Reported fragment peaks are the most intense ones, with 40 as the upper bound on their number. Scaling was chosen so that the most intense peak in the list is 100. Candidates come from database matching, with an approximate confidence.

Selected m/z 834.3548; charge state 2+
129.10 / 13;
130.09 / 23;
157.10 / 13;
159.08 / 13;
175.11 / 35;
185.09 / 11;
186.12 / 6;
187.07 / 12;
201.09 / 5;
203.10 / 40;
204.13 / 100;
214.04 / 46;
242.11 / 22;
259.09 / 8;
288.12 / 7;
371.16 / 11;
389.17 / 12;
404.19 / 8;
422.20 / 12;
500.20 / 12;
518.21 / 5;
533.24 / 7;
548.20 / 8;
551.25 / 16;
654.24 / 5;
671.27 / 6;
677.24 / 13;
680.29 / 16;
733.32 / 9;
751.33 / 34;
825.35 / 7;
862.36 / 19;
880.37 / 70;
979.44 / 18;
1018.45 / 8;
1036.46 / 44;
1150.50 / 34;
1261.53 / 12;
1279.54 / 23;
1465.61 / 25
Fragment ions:
m/z 129.10: y(1)-H2O
m/z 130.09: y(1)-NH3
m/z 157.10: internal GV
m/z 159.08: internal TG
m/z 175.11: a(2)
m/z 185.09: b(2)-H2O
m/z 186.12: y(2)-H2O
m/z 187.07: internal GE
m/z 201.09: internal EA
m/z 203.10: b(2)
m/z 204.13: y(2)
m/z 242.11: b(3)-H2O
m/z 259.09: internal EE
m/z 288.12: internal TGE
m/z 371.16: b(4)-H2O
m/z 389.17: b(4)
m/z 404.19: y(3)-H2O
m/z 422.20: y(3)
m/z 500.20: b(5)-H2O
m/z 518.21: b(5)
m/z 533.24: y(4)-H2O
m/z 548.20: internal AEEW[Dioxidation]
m/z 551.25: y(4)
m/z 671.27: b(7)-H2O
m/z 680.29: y(5)
m/z 751.33: y(6)
m/z 825.35: parent-H2O++
m/z 862.36: y(7)-H2O
m/z 880.37: y(7)
m/z 979.44: y(8)
m/z 1018.45: y(9)-H2O
m/z 1036.46: y(9)
m/z 1150.50: y(10)
m/z 1261.53: y(11)-H2O
m/z 1279.54: y(11)
m/z 1465.61: y(13)
Rank 1: TTGEENGVEAEEW[Dioxidation]GK (prob. 90%)
Mods: dioxidation on W13
Formula: C68H102N18O31
Calculated mass: 1666.6958 Da
Bonds covered: 11 of 14
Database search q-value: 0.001
Species: Homo sapiens

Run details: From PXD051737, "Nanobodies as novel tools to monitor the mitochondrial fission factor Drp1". This one is from Homo sapiens. Sample conditions: strain: HEK293; material: cell lysate pull-down (bound fraction); extract: nanotrap immunoprecipitation. Enzyme: trypsin. The mass spectrometer used for acquisition was Q Exactive HF. Fragments with a clear isotope pattern were recalculated as singly charged ions.